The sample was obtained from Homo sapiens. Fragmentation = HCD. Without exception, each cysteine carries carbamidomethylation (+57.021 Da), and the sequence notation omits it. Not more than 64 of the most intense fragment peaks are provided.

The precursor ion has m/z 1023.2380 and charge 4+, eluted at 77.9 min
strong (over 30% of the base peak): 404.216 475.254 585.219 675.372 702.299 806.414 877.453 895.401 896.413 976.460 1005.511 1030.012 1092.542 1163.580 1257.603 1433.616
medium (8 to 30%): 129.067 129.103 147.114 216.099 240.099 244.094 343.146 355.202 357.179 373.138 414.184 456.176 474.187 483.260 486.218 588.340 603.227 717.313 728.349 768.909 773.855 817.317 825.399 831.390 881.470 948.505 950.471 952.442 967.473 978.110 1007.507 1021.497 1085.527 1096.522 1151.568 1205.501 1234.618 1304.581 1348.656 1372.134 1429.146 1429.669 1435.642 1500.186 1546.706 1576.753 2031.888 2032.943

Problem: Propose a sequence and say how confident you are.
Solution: [Acetyl]-SQDTEVDMKEVELNELEPEKQPMNAASGAAMSLAGAEK, probability 99%

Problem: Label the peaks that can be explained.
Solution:
  147.11 y1
  404.22 y4
  475.25 y5
  588.34 y6
  675.37 y7
  806.41 y8
  877.45 y9
  1005.51 y11
  1092.54 y12
  1163.58 y13
  1234.62 y14
  1348.66 y15
  1576.75 y17
  1030.01 y21 2+
  373.14 b3
  474.19 b4
  603.23 b5
  702.30 b6
  1205.50 b10
  1304.58 b11
  1433.62 b12
  717.31 b12 2+
  1546.71 b13
  773.86 b13 2+
  895.40 b15 2+
  976.46 b25 3+
  129.10 y1-H2O
  1021.50 y21-NH3 2+
  1085.53 y22-H2O 2+
  240.10 b2-H2O
  456.18 b4-H2O
  585.22 b5-H2O
  129.07 GA internal
  216.10 ASG internal
  244.09 QD internal
  343.15 PMN internal
  355.20 PEK internal
  357.18 ELN internal
  414.18 PMNA internal
  483.26 PEKQ internal

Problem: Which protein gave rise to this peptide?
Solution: Amino acid transporter heavy chain SLC3A2 (SLC3A2, P08195), residues 103 to 140.

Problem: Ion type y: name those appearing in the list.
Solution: y1, y4, y5, y6, y7, y8, y9, y11, y12, y13, y14, y15, y17 and y21.

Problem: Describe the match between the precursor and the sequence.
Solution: Calculated m/z: 1023.2289; error: +8.9 ppm.